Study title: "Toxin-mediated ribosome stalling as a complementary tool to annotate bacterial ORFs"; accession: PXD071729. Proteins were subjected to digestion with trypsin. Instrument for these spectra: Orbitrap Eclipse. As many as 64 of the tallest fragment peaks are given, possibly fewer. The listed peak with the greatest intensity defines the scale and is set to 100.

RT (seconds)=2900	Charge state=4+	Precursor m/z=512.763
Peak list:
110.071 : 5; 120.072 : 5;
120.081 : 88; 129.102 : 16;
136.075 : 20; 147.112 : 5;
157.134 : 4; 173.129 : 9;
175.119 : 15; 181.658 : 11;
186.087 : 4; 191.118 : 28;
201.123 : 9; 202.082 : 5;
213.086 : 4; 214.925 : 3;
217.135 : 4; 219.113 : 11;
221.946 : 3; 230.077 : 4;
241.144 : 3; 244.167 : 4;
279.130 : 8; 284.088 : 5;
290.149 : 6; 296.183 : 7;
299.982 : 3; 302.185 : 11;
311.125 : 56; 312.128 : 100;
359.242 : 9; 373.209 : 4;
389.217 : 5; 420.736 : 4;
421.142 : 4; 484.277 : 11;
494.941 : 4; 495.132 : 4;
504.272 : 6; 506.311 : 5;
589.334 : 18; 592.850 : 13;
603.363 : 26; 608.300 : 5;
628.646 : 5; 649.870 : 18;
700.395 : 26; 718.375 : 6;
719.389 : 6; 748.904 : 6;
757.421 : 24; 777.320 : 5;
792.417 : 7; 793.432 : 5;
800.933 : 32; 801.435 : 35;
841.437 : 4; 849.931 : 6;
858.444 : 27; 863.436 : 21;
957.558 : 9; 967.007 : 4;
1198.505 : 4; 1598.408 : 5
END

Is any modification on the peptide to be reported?
No, none to report.

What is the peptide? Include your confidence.
FANDSNTNARPEKPFIAR, 0.99

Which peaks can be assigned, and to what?
ion	m/z
y1	175.119
y3	359.242
y4	506.311
y5	603.363
y5(2+)	302.185
y8	957.558
y10(2+)	592.850
y11(2+)	649.870
y12(2+)	700.395
y13(2+)	757.421
y14(2+)	800.933
y15(2+)	858.444
b2	219.113
y13-17(2+)	748.904
y14-17(2+)	792.417
y15-17(2+)	849.931
a2	191.118
int(AN)	186.087
int(SN)	202.082
int(ND)	230.077
imm F	120.081
y14(2+) 13C	801.435

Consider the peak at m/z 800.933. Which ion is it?
The peak at m/z 800.933 is assigned to y14(2+), which represents the last 14 residues (SNTNARPEKPFIAR), charge 2+.

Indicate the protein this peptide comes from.
Siderophore exporter MmpL4 (mmpL4, P9WJV3), residues 5 to 22.

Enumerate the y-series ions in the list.
y1, y3, y4, y5, y8, y10, y11, y12, y13, y14 and y15.